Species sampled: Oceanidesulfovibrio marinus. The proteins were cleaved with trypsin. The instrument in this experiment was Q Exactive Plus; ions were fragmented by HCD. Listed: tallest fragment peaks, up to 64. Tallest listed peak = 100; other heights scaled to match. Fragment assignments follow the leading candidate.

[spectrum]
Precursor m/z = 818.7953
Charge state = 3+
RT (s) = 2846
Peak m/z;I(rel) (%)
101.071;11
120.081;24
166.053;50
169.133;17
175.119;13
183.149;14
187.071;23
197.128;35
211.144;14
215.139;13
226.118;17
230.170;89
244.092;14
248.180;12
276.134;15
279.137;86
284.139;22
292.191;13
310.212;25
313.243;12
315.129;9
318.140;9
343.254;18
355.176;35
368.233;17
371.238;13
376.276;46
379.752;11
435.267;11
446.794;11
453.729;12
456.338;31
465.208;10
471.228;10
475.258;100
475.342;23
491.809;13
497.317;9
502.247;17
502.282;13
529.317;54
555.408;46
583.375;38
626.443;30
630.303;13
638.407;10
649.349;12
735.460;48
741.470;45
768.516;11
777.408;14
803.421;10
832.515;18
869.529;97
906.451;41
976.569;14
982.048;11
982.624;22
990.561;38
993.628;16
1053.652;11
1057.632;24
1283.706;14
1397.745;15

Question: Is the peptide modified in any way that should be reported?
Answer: Yes, as follows: a TMT 6/10/11-plex tag on the N-terminus, a TMT 6/10/11-plex tag on K14 and oxidation on M18.

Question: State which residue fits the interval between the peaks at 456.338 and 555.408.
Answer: A gap of 99.070 fits valine (V), residue mass 99.068.

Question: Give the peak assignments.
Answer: 166.05 y(1) +M(ox) | 279.14 y(2) +L | 475.26 y(4) +PV | 832.52 y(5) +K(tmt) | 1057.63 y(7) +PQ | 529.32 y(7)²⁺ | 343.25 b(1) +(tmt)-L | 456.34 b(2) +I | 555.41 b(3) +V | 626.44 b(4) +A | 741.47 b(5) +D | 869.53 b(6) +Q | 1053.65 b(8) +IA | 1283.71 b(10) +DD | 1397.75 b(11) +N | 990.56 b(14)²⁺ +PQK(tmt) | 215.14 y(2)-CH4SO | 768.52 y(5)-CH4SO | 993.63 y(7)-CH4SO | 497.32 y(7)-CH4SO²⁺ | 906.45 y(14)-NH3²⁺ | 982.05 b(14)-NH3²⁺ | 169.13 internal-PV-CO | 187.07 internal-AD | 197.13 internal-PV | 226.12 internal-PQ | 244.09 internal-DQ | 310.21 internal-PVL | 315.13 internal-ADQ | 583.38 internal-PQK(tmt) | 101.07 imm Q | 230.17 cleaved tag

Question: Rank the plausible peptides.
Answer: (tmt)-LIVADQIADDNPQK(tmt)PVLM(ox)
Confidence: firm, 99%

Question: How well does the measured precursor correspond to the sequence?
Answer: A theoretical m/z of 818.7941 puts the error at +1.4 ppm.